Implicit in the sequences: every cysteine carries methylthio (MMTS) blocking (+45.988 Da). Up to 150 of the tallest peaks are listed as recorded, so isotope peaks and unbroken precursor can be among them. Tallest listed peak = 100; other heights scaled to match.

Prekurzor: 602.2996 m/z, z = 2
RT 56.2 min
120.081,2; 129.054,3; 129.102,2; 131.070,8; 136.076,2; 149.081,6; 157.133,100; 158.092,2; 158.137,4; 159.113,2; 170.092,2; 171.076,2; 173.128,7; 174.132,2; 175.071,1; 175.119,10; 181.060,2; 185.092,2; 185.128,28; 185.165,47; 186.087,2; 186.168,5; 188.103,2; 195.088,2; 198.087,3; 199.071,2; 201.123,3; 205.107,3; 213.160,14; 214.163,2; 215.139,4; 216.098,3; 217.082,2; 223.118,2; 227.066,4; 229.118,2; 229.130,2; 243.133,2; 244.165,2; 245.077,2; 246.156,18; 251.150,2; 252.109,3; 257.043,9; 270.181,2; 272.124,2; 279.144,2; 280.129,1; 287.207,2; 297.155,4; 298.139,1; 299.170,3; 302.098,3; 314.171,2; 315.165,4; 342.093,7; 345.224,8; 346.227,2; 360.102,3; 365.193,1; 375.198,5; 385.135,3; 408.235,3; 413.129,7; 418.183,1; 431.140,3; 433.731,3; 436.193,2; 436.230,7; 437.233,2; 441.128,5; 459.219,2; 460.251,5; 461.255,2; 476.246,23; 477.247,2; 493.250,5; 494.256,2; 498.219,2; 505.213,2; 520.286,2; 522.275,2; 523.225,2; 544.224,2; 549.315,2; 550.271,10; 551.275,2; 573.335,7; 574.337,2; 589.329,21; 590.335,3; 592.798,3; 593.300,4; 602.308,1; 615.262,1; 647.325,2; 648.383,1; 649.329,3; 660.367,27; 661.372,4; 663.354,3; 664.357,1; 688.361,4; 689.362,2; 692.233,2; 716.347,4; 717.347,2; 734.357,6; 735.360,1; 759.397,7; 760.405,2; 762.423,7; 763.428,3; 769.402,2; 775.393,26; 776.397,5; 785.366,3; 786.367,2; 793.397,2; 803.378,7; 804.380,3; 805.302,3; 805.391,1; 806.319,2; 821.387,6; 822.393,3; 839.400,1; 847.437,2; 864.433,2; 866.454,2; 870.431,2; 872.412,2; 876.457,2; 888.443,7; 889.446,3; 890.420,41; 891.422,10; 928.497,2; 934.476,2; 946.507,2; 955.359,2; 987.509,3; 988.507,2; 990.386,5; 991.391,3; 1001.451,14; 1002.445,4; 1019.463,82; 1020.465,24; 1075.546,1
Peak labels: 175.119 [y1 +R], 246.156 [y2 +A], 375.198 [y3 +E], 476.246 [y4 +T], 589.329 [y5 +L], 660.367 [y6 +A], 775.393 [y7 +D], 890.420 [y8 +D], 1019.463 [y9 +E], 185.128 [b2 +AI], 314.171 [b3 +E], 544.224 [b5 +DD], 615.262 [b6 +A], 158.092 [y1-17], 229.130 [y2-17], 459.219 [y4-17], 872.412 [y8-18], 1001.451 [y9-18], 157.133 [a2], 215.139 [int(LT)], 217.082 [int(ED-28)], 227.066 [int(ED-18)], 243.133 [int(IE)], 245.077 [int(ED)], 302.098 [int(DDA)], 342.093 [int(EDD-18)], 360.102 [int(EDD)], 431.140 [int(EDDA)], 158.137 [a2 isotope], 477.247 [y4 isotope], 590.335 [y5 isotope], 661.372 [y6 isotope], 776.397 [y7 isotope], 891.422 [y8 isotope], 1020.465 [y9 isotope]
Best match: AIEDDALTEAR
Estimated probability: 90%
Could also be: -
Modifications: none; Precursor mass error: +5.6 ppm; Bond coverage: 9 of 10; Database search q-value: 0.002; Protein match: Uncharacterized protein (AXG93_1823s1020, A0A176VWK6); Location: 1381-1391; Order not shown by the fragments: A1-I2

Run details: Species sampled: Marchantia polymorpha. Protease used: trypsin. The instrument in this experiment was Orbitrap Exploris 480; ions were fragmented by HCD.